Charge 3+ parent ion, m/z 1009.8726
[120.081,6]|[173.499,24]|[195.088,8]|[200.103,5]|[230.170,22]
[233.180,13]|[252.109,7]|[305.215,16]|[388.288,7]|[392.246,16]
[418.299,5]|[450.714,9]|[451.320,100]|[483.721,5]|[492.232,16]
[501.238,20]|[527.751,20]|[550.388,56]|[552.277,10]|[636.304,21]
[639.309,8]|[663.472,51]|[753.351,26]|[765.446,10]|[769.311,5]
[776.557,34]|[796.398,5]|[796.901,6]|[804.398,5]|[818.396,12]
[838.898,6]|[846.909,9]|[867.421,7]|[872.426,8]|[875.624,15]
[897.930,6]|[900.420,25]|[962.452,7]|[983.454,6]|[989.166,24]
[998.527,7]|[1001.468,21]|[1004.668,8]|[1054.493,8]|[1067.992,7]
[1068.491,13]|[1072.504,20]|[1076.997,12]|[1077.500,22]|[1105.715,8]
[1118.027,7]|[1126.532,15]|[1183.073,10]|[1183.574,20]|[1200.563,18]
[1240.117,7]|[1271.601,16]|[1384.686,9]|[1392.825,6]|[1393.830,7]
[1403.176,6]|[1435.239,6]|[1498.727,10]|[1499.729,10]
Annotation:
mz,ion
120.081,imm F
195.088,int(HG)
200.103,int(AQ)
252.109,int(NH)
305.215,whole tag
392.246,b1
451.320,y1
550.388,y2
552.277,b2
639.309,b3
663.472,y3
753.351,b4
765.446,y11++
776.557,y4
818.396,b12++
846.909,b13++
872.426,a5
875.624,y5
900.420,b5
983.454,b6-H2O
1001.468,b6
1004.668,y6
1054.493,b7-H2O
1067.992,b17-H2O++
1068.491,b17-NH3++
1072.504,b7
1076.997,b17++
1077.500,b17++ isotope
1105.715,y7
1118.027,b18-NH3++
1126.532,b18++
1183.073,b19++
1183.574,b19++ isotope
1200.563,b8
1271.601,b9
1384.686,b10
1392.825,y10
1393.830,y10 isotope
1498.727,b11
1499.729,b11 isotope
What it could be:
- [TMTpro]-SC[Carbamidomethyl]SNFTAQALNHGTETEVLLVK[TMTpro], 99%
Calculated monoisotopic mass: 3026.5992 Da | Explained intensity: 72% | Cleavages seen: 20 of 21 | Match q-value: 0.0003 | From protein: Tripartite motif-containing protein 2 (Trim2, D3ZQG6) | Taxon: Rattus norvegicus | Observed mass: 3026.596 Da

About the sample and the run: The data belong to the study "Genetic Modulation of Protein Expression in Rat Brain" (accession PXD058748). Species of origin: Rattus norvegicus. Conditions of this sample: material: whole brain. The digest was prepared with trypsin. Mass spectrometer: Orbitrap Fusion. Fragmentation method: HCD.